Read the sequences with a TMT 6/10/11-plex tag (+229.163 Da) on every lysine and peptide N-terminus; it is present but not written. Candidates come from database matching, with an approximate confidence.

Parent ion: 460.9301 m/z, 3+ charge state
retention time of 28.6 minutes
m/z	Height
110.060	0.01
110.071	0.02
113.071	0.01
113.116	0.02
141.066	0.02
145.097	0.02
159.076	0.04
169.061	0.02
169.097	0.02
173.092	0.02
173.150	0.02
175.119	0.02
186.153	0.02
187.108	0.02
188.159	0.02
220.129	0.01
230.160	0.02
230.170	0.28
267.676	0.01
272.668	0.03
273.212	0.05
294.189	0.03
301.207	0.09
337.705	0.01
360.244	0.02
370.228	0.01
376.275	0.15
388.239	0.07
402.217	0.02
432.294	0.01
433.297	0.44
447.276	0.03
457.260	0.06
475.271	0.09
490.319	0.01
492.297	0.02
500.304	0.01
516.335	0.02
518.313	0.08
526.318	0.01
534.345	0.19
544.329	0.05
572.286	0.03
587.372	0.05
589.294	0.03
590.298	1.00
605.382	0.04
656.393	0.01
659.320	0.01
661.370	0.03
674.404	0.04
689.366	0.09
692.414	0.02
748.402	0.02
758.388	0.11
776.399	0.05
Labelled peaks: [(376.275, "y1 +K"), (433.297, "y2 +G"), (534.345, "y3 +T"), (267.676, "y3++"), (605.382, "y4 +A"), (692.414, "y5 +S"), (301.207, "b1 +A"), (388.239, "b2 +S"), (475.271, "b3 +S"), (590.298, "b4 +D"), (689.366, "b5 +V"), (776.399, "b6 +S"), (516.335, "y3-H2O"), (587.372, "y4-H2O"), (294.189, "y4-H2O++"), (674.404, "y5-H2O"), (337.705, "y5-H2O++"), (370.228, "b2-H2O"), (457.260, "b3-H2O"), (572.286, "b4-H2O"), (758.388, "b6-H2O"), (273.212, "a1"), (360.244, "a2"), (447.276, "a3"), (661.370, "a5"), (748.402, "a6"), (141.066, "internal SA-H2O"), (145.097, "internal AT-CO"), (159.076, "internal SA"), (169.097, "internal VS-H2O"), (173.092, "internal AT"), (187.108, "internal VS"), (230.170, "tag ion")]
Rank 1: ASSDVSATGK
Confidence: 0.99
Other candidates: none found
Mods: only the fixed ones | Formula: C52[13C]8H103N13[15N]2O21 | Calculated monoisotopic mass: 1379.7662 Da | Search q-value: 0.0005 | Measured neutral mass: 1379.768 Da

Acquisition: The analysed material came from Lathyrus oleraceus subsp. oleraceus. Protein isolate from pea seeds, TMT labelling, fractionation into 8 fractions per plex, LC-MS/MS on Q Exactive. Sample conditions: material: seed protein isolate. Digestion protease: trypsin. Mass spectrometer Q Exactive, fragmentation HCD.